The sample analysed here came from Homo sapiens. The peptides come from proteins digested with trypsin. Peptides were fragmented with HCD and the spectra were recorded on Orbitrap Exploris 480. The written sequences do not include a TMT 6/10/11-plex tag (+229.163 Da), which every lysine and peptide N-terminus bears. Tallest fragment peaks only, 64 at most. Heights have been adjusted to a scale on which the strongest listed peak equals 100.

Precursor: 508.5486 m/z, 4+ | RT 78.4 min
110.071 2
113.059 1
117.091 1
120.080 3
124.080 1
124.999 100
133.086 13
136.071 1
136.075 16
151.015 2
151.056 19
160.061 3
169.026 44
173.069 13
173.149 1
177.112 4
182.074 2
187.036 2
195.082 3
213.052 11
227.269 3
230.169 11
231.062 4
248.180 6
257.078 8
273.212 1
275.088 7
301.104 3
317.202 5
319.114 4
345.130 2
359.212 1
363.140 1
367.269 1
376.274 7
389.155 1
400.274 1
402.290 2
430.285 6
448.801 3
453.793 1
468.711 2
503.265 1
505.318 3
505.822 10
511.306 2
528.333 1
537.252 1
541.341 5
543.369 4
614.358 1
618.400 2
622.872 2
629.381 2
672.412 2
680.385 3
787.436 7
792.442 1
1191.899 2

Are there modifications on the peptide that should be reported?
None to report.

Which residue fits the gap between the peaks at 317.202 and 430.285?
It works out to 113.083, which fits leucine or isoleucine (L/I) (residue mass 113.084).

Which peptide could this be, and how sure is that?
#1 SILEDYANYKK [0.99]

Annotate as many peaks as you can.
376.274: y1 | 367.269: y2++ | 448.801: y3++ | 505.822: y4++ | 541.341: y5++ | 622.872: y6++ | 680.385: y7++ | 317.202: b1 | 430.285: b2 | 543.369: b3 | 672.412: b4 | 787.436: b5 | 614.358: y6-NH3++ | 792.442: y9-H2O++ | 402.290: a2 | 136.075: imm Y | 230.169: whole tag

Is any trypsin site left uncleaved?
1 altogether: after K10.

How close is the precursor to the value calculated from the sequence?
Referenced to the computed m/z of 508.5487, the error is -0.2 ppm.

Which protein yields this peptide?
Mortality factor 4-like protein 1 (MORF4L1, Q9UBU8), residues 231 to 241.

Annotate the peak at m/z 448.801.
Ion y3++ is the peak at m/z 448.801: the last 3 residues (YKK), charge 2+.